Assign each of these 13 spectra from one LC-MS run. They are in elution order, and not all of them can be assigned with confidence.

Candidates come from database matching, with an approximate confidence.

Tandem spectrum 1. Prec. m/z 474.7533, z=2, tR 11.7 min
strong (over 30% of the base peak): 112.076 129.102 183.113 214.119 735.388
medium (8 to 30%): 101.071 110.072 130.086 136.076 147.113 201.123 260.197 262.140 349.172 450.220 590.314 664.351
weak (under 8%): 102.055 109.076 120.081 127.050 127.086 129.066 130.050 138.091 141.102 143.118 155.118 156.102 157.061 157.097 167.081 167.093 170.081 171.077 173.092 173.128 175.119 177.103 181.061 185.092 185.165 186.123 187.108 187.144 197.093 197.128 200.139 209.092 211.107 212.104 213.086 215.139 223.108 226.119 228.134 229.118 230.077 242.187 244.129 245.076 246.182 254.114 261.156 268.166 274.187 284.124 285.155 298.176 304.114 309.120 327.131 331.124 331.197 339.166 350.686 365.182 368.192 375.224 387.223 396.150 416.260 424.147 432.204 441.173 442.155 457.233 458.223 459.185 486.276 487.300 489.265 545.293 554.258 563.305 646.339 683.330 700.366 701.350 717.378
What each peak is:
* 147.113 = y1
* 262.140 = y2
* 349.172 = y3
* 450.220 = y4
* 563.305 = y5
* 664.351 = y6
* 735.388 = y7
* 214.119 = b2
* 285.155 = b3
* 129.102 = y1-H2O
* 130.086 = y1-NH3
* 244.129 = y2-H2O
* 432.204 = y4-H2O
* 545.293 = y5-H2O
* 646.339 = y6-H2O
* 717.378 = y7-H2O
* 197.093 = b2-NH3
* 185.092 = b4-NH3^2
* 186.123 = a2
* 304.114 = int(TSD)
* 387.223 = int(ATLT)
Candidate: GK(+27.99)ATLTSDK
Chance of being right: 85%
Close rivals: n/a

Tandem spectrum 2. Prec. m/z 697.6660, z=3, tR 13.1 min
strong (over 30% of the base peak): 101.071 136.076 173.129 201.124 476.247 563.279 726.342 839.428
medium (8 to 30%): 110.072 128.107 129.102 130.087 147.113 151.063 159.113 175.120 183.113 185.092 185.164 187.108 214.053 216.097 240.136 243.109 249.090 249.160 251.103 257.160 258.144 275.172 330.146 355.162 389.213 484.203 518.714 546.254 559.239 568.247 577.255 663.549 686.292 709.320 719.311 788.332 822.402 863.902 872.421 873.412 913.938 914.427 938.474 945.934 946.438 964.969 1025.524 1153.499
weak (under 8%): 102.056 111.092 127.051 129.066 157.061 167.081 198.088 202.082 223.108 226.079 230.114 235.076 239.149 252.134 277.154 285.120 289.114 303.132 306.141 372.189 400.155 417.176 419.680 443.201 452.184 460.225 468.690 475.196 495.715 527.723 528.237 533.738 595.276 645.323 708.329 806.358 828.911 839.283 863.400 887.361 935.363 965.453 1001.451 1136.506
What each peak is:
* 147.113 = y1
* 275.172 = y2
* 389.213 = y3
* 476.247 = y4
* 563.279 = y5
* 726.342 = y6
* 839.428 = y7
* 1025.524 = y9
* 945.934 = y16^2
* 201.124 = b2
* 533.738 = b9^2
* 1153.499 = b10
* 577.255 = b10^2
* 129.102 = y1-H2O
* 130.087 = y1-NH3
* 257.160 = y2-H2O
* 258.144 = y2-NH3
* 372.189 = y3-NH3
* 230.114 = y4-NH3^2
* 546.254 = y5-NH3
* 708.329 = y6-H2O
* 709.320 = y6-NH3
* 355.162 = y6-NH3^2
* 822.402 = y7-NH3
* 183.113 = b2-H2O
* 568.247 = b10-H2O^2
* 173.129 = a2
* 159.113 = int(SV-CO)
* 187.108 = int(SV)
* 198.088 = int(SQ-H2O)
* 202.082 = int(SN)
* 216.097 = int(SQ)
* 223.108 = int(YS-CO)
* 243.109 = int(NQ)
* 249.160 = int(LY-CO)
* 251.103 = int(YS)
* 277.154 = int(LY)
* 285.120 = int(SSQ-H2O)
* 289.114 = int(SSN)
* 303.132 = int(SSQ)
* 417.176 = int(SSNQ)
* 101.071 = immonium Q
* 136.076 = immonium Y
* 946.438 = y16^2 13C
Candidate: VTMSC(+57.02)K(+57.02)SSQSVLYSSNQK
Chance of being right: 55%
Close rivals: VTM(+57.02)SC(+57.02)KSSQSVLYSSNQK [15%]

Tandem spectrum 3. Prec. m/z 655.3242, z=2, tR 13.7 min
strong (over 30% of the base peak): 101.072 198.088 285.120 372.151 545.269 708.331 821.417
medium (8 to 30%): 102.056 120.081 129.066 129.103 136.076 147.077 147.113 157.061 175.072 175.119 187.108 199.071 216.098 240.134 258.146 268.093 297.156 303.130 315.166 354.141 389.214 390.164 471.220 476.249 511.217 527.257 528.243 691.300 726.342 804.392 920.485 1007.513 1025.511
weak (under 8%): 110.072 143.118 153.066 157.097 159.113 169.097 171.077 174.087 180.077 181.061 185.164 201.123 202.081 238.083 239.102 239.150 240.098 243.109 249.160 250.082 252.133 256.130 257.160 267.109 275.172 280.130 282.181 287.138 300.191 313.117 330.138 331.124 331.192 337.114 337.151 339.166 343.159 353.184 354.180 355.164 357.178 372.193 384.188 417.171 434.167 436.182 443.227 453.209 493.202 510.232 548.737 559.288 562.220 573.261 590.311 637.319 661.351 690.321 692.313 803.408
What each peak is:
* 147.113 = y1
* 275.172 = y2
* 389.214 = y3
* 476.249 = y4
* 545.269 = y5
* 708.331 = y6
* 821.417 = y7
* 920.485 = y8
* 1007.513 = y9
* 175.072 = b2
* 303.130 = b3
* 390.164 = b4
* 129.103 = y1-H2O
* 257.160 = y2-H2O
* 258.146 = y2-NH3
* 527.257 = y5-H2O
* 528.243 = y5-NH3
* 690.321 = y6-H2O
* 691.300 = y6-NH3
* 803.408 = y7-H2O
* 804.392 = y7-NH3
* 559.288 = y10-H2O^2
* 157.061 = b2-H2O
* 285.120 = b3-H2O
* 372.151 = b4-H2O
* 471.220 = b5-H2O
* 147.077 = a2
* 159.113 = int(SV-CO)
* 169.097 = int(SV-H2O)
* 174.087 = int(SN-CO)
* 187.108 = int(SV)
* 198.088 = int(SQ-H2O)
* 202.081 = int(SN)
* 216.098 = int(SQ)
* 243.109 = int(NQ)
* 282.181 = int(SVL-H2O)
* 297.156 = int(QSV-H2O)
* 300.191 = int(SVL)
* 315.166 = int(QSV)
* 434.167 = int(YS(-18.01)SN)
* 101.072 = immonium Q
* 136.076 = immonium Y
Candidate: SSQSVLYS(-18.01)SNQK
Chance of being right: 85%
Close rivals: n/a

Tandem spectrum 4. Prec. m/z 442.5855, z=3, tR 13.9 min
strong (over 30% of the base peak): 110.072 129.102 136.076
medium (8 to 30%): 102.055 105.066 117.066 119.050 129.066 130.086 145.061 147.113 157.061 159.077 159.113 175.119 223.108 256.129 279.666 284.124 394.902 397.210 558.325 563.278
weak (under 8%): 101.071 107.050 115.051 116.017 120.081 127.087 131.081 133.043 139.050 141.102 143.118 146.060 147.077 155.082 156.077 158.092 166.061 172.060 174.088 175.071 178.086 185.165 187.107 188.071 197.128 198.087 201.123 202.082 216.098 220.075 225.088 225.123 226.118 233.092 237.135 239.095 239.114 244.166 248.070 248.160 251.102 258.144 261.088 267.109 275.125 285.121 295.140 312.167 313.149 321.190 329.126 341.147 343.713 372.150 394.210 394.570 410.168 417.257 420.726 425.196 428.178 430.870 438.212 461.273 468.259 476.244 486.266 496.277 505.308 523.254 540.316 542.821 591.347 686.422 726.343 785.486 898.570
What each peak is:
* 147.113 = y1
* 461.273 = y5
* 558.325 = y6
* 279.666 = y6^2
* 686.422 = y7
* 343.713 = y7^2
* 785.486 = y8
* 898.570 = y9
* 542.821 = y10^2
* 591.347 = y11^2
* 394.570 = y11^3
* 145.061 = b2
* 428.178 = b4
* 129.102 = y1-H2O
* 130.086 = y1-NH3
* 540.316 = y6-H2O
* 410.168 = b4-H2O
* 523.254 = b5-H2O
* 117.066 = a2
Candidate: SGPE(+57.02)LVKPGASVK
Chance of being right: 80%
Close rivals: (+57.02)-SGPELVKPGASVK [5%]

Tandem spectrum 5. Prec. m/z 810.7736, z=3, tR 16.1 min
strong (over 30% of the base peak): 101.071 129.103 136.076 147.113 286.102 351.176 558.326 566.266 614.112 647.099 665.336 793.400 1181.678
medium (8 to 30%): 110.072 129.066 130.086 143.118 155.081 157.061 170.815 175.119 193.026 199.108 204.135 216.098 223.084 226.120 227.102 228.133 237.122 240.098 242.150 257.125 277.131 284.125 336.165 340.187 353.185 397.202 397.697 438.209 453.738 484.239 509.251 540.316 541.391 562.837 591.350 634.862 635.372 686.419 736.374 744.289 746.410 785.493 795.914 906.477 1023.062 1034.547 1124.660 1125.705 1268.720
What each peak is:
* 147.113 = y1
* 558.326 = y6
* 686.419 = y7
* 785.493 = y8
* 1124.660 = y11
* 562.837 = y11^2
* 1181.678 = y12
* 591.350 = y12^2
* 1268.720 = y13
* 634.862 = y13^2
* 129.066 = b2
* 228.133 = b3
* 1034.547 = b10
* 129.103 = y1-H2O
* 130.086 = y1-NH3
* 540.316 = y6-H2O
* 101.071 = a2
* 216.098 = int(GAS)
* 226.120 = int(PGA)
* 284.125 = int(GPE)
* 340.187 = int(PEL)
* 110.072 = immonium H
Candidate: AGVLSEVHLQQSGPELVKPGASVK
Chance of being right: 90%
Close rivals: n/a

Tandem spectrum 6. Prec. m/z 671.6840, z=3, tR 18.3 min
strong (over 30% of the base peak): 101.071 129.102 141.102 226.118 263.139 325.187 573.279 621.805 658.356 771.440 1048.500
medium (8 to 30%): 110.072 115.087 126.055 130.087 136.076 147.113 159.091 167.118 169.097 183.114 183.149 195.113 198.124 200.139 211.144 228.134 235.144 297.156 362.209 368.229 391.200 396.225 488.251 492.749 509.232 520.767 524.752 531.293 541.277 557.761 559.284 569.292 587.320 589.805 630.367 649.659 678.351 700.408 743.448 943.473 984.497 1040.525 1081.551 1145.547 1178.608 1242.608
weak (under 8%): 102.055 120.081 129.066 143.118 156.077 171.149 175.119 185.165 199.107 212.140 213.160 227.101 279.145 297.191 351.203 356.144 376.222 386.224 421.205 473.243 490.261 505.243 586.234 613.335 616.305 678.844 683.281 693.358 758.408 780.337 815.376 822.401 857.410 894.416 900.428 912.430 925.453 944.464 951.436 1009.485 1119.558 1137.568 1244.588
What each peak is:
* 147.113 = y1
* 693.358 = y5
* 822.401 = y6
* 951.436 = y7
* 1048.500 = y8
* 524.752 = y8^2
* 1145.547 = y9
* 573.279 = y9^2
* 1242.608 = y10
* 621.805 = y10^2
* 678.351 = y11^2
* 169.097 = b2
* 297.156 = b3
* 396.225 = b4
* 559.284 = b5
* 658.356 = b6
* 771.440 = b7
* 129.102 = y1-H2O
* 130.087 = y1-NH3
* 279.145 = b3-H2O
* 541.277 = b5-H2O
* 925.453 = b16-NH3^2
* 141.102 = a2
* 368.229 = a4
* 531.293 = a5
* 743.448 = a7
* 325.187 = int(PQV)
* 356.144 = int(PEE)
* 362.209 = int(VYV)
* 376.222 = int(YVL)
* 391.200 = int(QVY)
* 421.205 = int(PPPE)
* 488.251 = int(PQVY)
* 587.320 = int(PQVYV)
* 101.071 = immonium Q
* 102.055 = immonium E
* 136.076 = immonium Y
Candidate: APQVYVLPPPEEE(+57.02)MTKK
Chance of being right: 30%
Close rivals: APQVYVLPPPEEEM(+57.02)TKK [25%]; APQVYVLPPPEEEMTK(+57.02)K [15%]

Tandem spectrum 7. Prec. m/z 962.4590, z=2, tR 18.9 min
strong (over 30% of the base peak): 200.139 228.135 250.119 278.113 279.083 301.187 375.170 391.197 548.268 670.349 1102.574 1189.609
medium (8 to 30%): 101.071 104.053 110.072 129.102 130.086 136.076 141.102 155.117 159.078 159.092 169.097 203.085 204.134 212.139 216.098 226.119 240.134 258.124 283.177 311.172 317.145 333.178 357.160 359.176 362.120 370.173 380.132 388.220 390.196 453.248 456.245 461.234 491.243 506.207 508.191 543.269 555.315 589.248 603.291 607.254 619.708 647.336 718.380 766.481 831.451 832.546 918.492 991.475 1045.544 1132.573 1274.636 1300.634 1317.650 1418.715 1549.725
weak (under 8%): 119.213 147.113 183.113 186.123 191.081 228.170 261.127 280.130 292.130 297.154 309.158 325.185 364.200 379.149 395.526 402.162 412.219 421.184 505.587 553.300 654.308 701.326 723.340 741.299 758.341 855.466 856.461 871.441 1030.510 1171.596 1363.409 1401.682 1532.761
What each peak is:
* 147.113 = y1
* 333.178 = y2
* 390.196 = y3
* 461.234 = y4
* 548.268 = y5
* 647.336 = y6
* 718.380 = y7
* 831.451 = y8
* 918.492 = y9
* 1102.574 = y11
* 1189.609 = y12
* 1317.650 = y13
* 1418.715 = y14
* 228.135 = b2
* 375.170 = b3
* 506.207 = b4
* 607.254 = b5
* 129.102 = y1-H2O
* 130.086 = y1-NH3
* 543.269 = y11-NH3^2
* 1171.596 = y12-H2O
* 1300.634 = y13-NH3
* 1401.682 = y14-NH3
* 311.172 = b3-CH4SO
* 357.160 = b3-H2O
* 589.248 = b5-H2O
* 200.139 = a2
* 159.078 = int(SA)
* 216.098 = int(QS)
* 261.127 = int(IM(+15.99))
* 279.083 = int(M(+15.99)M)
* 317.145 = int(TQS)
* 362.120 = int(M(+15.99)MT-H2O)
* 380.132 = int(M(+15.99)MT)
* 402.162 = int(SAGE(+57.02))
* 456.245 = int(PSSLA)
* 508.191 = int(M(+15.99)MTQ)
* 555.315 = int(PSSLAV)
* 101.071 = immonium Q
* 104.053 = immonium M
Candidate: NIM(+15.99)MTQSPSSLAVSAGE(+57.02)K
Chance of being right: 70%
Close rivals: n/a

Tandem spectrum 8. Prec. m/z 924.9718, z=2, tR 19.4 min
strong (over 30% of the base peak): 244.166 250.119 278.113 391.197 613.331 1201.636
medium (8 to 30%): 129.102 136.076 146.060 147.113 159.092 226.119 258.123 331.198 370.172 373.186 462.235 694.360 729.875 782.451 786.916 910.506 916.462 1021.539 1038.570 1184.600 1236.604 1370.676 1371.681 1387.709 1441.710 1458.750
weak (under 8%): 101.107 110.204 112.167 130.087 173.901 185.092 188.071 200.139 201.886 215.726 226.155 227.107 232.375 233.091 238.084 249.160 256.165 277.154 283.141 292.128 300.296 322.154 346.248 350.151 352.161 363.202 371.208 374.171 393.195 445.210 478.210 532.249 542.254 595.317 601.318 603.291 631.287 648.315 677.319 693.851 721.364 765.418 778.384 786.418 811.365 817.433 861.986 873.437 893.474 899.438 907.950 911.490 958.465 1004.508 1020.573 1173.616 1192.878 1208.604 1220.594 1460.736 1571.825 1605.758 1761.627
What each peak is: none made
Candidate: no reliable match

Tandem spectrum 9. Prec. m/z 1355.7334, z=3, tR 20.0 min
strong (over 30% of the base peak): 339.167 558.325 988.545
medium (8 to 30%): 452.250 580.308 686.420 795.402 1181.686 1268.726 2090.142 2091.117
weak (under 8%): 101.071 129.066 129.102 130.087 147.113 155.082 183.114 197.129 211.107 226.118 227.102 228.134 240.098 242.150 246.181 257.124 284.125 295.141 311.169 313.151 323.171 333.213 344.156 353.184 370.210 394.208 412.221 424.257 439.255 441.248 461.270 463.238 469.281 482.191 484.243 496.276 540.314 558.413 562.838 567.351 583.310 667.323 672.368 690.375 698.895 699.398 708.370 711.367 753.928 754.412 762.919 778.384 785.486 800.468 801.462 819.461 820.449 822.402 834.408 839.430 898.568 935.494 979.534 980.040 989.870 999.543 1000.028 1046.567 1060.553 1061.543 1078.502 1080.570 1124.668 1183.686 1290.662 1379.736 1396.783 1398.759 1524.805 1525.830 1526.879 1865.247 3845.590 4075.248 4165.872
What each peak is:
* 147.113 = y1
* 246.181 = y2
* 333.213 = y3
* 461.270 = y5
* 558.325 = y6
* 1183.686 = y12
* 1398.759 = y14
* 820.449 = y16^2
* 129.102 = y1-H2O
* 130.087 = y1-NH3
* 540.314 = y6-H2O
* 101.071 = immonium Q
Candidate: KC(+57.02)SWVIFFLM(+15.99)AVVIGVNSEVQLQQSGAELVRPGASVK via the M+2 peak
Chance of being right: 55%
Close rivals: n/a

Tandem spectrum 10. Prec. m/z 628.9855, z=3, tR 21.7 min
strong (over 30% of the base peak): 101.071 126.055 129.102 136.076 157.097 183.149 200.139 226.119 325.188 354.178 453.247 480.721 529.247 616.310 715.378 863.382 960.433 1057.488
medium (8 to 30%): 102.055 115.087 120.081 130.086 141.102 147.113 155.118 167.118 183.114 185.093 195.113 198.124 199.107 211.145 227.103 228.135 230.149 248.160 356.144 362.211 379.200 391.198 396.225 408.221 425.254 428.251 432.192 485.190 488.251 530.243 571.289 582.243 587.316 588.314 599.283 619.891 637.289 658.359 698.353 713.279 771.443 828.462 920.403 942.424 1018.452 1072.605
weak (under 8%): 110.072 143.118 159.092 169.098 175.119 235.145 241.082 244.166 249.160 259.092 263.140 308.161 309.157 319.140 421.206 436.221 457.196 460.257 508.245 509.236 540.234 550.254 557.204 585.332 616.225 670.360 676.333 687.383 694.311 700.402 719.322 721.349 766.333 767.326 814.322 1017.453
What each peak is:
* 147.113 = y1
* 248.160 = y2
* 379.200 = y3
* 508.245 = y4
* 637.289 = y5
* 766.333 = y6
* 863.382 = y7
* 432.192 = y7^2
* 960.433 = y8
* 480.721 = y8^2
* 1057.488 = y9
* 529.247 = y9^2
* 226.119 = b2
* 354.178 = b3
* 453.247 = b4
* 616.310 = b5
* 715.378 = b6
* 828.462 = b7
* 129.102 = y1-H2O
* 130.086 = y1-NH3
* 230.149 = y2-H2O
* 942.424 = y8-H2O
* 436.221 = b4-NH3
* 599.283 = b5-NH3
* 698.353 = b6-NH3
* 101.071 = a1
* 198.124 = a2
* 425.254 = a4
* 588.314 = a5
* 687.383 = a6
* 167.118 = int(PP-CO)
* 183.149 = int(LP-CO)
* 195.113 = int(PP)
* 199.107 = int(PE-CO)
* 200.139 = int(QV-CO)
* 211.145 = int(LP)
* 227.103 = int(PE)
* 228.135 = int(QV)
* 235.145 = int(VY-CO)
* 241.082 = int(EE-H2O)
* 259.092 = int(EE)
* 263.140 = int(VY)
* 325.188 = int(PQV)
* 356.144 = int(PEE)
* 391.198 = int(QVY)
* 421.206 = int(PPPE)
* 485.190 = int(PEEE)
* 488.251 = int(PQVY)
* 550.254 = int(PPPEE)
* 582.243 = int(PPEEE)
* 587.316 = int(PQVYV)
* 616.225 = int(PEEEM)
* 700.402 = int(PQVYVL)
* 713.279 = int(PPEEEM)
* 102.055 = immonium E
* 136.076 = immonium Y
Candidate: (+57.02)-APQVYVLPPPEEEMTK
Chance of being right: 60%
Close rivals: n/a

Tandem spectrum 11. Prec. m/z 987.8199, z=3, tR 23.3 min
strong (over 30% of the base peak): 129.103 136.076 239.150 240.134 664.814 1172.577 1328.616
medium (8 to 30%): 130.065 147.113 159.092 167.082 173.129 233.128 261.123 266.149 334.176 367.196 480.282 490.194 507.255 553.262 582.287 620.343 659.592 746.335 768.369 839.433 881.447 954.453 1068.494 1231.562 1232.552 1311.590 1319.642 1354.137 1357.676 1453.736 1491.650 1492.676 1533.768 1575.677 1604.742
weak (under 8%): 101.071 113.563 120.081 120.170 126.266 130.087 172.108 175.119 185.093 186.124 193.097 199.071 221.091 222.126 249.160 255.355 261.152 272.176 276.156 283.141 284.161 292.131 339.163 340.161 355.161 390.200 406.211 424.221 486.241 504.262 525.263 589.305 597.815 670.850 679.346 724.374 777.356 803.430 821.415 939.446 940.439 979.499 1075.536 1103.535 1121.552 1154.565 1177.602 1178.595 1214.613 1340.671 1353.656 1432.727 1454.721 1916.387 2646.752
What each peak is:
* 147.113 = y1
* 276.156 = y2
* 390.200 = y3
* 553.262 = y4
* 1231.562 = y10
* 1328.616 = y11
* 664.814 = y11^2
* 746.335 = y12^2
* 1604.742 = y13
* 222.126 = b4^2
* 129.103 = y1-H2O
* 130.087 = y1-NH3
* 1311.590 = y11-NH3
* 724.374 = b7-NH3
* 101.071 = a1
* 136.076 = immonium Y
* 159.092 = immonium W
Candidate: QRTGQGLEWIGEIYPRSGNTYYNEK via the M+2 peak
Chance of being right: 90%
Close rivals: n/a

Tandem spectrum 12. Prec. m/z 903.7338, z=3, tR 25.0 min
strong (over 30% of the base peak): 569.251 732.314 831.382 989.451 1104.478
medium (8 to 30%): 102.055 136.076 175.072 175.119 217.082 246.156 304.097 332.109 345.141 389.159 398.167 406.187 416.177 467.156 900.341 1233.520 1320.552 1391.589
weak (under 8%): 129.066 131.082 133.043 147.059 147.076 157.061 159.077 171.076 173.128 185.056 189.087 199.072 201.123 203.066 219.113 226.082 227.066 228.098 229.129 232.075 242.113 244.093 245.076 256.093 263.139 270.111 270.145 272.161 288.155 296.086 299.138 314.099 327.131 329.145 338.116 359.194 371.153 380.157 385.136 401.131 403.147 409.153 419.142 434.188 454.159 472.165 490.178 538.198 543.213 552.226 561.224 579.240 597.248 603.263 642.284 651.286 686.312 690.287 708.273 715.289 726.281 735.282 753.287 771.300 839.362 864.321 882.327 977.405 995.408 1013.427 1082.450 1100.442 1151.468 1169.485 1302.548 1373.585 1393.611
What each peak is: none made
Candidate: no reliable match

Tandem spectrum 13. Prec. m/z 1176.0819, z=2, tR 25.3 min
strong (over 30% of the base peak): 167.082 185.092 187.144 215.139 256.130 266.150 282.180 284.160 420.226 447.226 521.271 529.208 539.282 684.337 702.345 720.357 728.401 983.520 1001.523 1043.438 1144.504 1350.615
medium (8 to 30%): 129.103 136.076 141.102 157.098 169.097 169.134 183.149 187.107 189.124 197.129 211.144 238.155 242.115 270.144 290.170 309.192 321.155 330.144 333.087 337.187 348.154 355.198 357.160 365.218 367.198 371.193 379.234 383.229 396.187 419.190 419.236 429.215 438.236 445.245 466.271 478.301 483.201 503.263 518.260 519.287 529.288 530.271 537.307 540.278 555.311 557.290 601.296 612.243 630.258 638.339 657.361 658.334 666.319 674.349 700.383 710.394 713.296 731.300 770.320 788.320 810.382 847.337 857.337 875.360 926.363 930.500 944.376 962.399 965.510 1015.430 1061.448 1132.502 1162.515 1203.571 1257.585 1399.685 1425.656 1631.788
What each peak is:
* 189.124 = y2
* 290.170 = y3
* 1350.615 = y14
* 1631.788 = y17
* 371.193 = b4
* 557.290 = b6
* 720.357 = b7
* 930.500 = b9
* 1001.523 = b10
* 185.092 = b2-H2O
* 256.130 = b3-H2O
* 539.282 = b6-H2O
* 702.345 = b7-H2O
* 983.520 = b10-H2O
* 266.150 = int(PSV-H2O)
* 270.144 = int(TAP)
* 282.180 = int(PLA)
* 284.160 = int(PSV)
* 333.087 = int(C(+57.02)GD)
* 355.198 = int(APSV)
* 357.160 = int(PVC(+57.02))
* 379.234 = int(PLAP)
* 445.245 = int(YPLA)
* 447.226 = int(PSVY)
* 478.301 = int(PLAPV)
* 529.208 = int(PVC(+57.02)GD)
* 657.361 = int(PSVYPL)
* 136.076 = immonium Y
Candidate: TTAPSVYPLAPVC(+57.02)GDTTGSSVTLG
Chance of being right: 90%
Close rivals: n/a

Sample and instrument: Proteins were cut into peptides with trypsin. Fragmentation was carried out by HCD, with Q Exactive HF as the instrument.